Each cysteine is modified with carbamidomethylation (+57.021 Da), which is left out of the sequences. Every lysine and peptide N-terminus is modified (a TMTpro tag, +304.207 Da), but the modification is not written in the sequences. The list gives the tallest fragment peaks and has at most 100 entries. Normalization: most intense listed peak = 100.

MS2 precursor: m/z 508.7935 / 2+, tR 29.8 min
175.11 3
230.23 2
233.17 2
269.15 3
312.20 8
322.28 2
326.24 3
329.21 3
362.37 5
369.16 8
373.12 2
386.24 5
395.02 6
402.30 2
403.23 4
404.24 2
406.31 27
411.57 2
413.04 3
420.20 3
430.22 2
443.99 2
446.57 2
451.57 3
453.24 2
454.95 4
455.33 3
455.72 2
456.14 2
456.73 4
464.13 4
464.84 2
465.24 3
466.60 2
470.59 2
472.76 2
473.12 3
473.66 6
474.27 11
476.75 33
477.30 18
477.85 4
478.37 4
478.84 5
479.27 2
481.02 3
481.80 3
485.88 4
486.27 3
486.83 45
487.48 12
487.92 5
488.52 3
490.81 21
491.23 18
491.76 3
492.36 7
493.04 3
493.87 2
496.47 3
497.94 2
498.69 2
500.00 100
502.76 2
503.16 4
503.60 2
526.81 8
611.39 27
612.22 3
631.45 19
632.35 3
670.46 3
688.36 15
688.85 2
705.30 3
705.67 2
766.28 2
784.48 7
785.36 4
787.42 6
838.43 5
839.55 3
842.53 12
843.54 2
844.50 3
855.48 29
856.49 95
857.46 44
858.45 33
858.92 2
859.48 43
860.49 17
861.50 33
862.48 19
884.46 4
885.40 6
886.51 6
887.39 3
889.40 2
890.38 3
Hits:
1. TPQGPGR (0.98)
Modifications: only the fixed ones; Share of listed intensity explained: 25%; Observed mass: 1015.572 Da
Fragment annotation:
y1	175.11
y3	329.21
y4	386.24
y6	611.39
b1	406.31
b3	631.45
b4	688.36
b6	842.53
y3-NH3	312.20
b4-H2O	670.46
parent-H2O 2+	500.00
y6 isotope	612.22
b3 isotope	632.35
b6 isotope	843.54

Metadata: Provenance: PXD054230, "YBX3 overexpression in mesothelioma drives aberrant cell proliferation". Biological source: Homo sapiens. Conditions of this sample: material: cultured cells; extract: OOPS interface (RNA-bound proteins); mixed conditions: mesothelioma patient-derived cell lines 7T, 8T, 13T and healthy primary control cells. The proteins underwent trypsin digestion. MS2 spectra: CID, acquired on Orbitrap Fusion Lumos. Fragment masses are of low resolution, good to about 0.5 m/z.